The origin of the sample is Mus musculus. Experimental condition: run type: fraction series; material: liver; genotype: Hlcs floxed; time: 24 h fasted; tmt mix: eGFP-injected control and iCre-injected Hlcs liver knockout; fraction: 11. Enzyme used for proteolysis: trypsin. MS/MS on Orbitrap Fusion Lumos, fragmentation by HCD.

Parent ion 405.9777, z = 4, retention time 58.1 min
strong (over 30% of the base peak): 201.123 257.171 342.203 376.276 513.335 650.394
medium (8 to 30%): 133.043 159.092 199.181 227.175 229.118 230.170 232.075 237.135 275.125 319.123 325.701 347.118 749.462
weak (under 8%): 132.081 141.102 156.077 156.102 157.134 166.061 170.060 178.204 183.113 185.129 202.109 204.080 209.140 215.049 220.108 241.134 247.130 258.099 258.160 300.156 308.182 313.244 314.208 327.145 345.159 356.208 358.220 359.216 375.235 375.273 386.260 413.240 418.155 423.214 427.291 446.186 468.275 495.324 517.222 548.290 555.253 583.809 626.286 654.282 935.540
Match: ILDIAC[+57.0215]WVHHK[+229.1629] (prob. 99%)
Theoretical neutral mass: 1619.8809 Da
Matched intensity: 87%
Cleavages seen: 9 of 10
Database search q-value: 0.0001
Measured neutral mass: 1619.882 Da
Fragment ions: 376.28 (y1), 513.34 (y2), 257.17 (y2++), 650.39 (y3), 325.70 (y3++), 749.46 (y4), 375.24 (y4++), 935.54 (y5), 468.28 (y5++), 548.29 (y6++), 583.81 (y7++), 227.18 (b2), 342.20 (b3), 495.32 (y2-H2O), 199.18 (a2), 314.21 (a3), 157.13 (internal IA-CO), 185.13 (internal IA), 201.12 (internal LD-CO), 204.08 (internal AC[+57.0215]-CO), 209.14 (internal VH-CO), 229.12 (internal LD), 232.08 (internal AC[+57.0215]), 237.14 (internal VH), 247.13 (internal HH-CO), 275.13 (internal HH), 300.16 (internal DIA), 319.12 (internal C[+57.0215]W-CO), 345.16 (internal IAC[+57.0215]), 347.12 (internal C[+57.0215]W), 413.24 (internal LDIA), 418.16 (internal AC[+57.0215]W), 423.21 (internal WVH), 446.19 (internal C[+57.0215]WV), 517.22 (internal AC[+57.0215]WV), 133.04 (Imm-C(cam)), 159.09 (Imm-W), 230.17 (tag ion)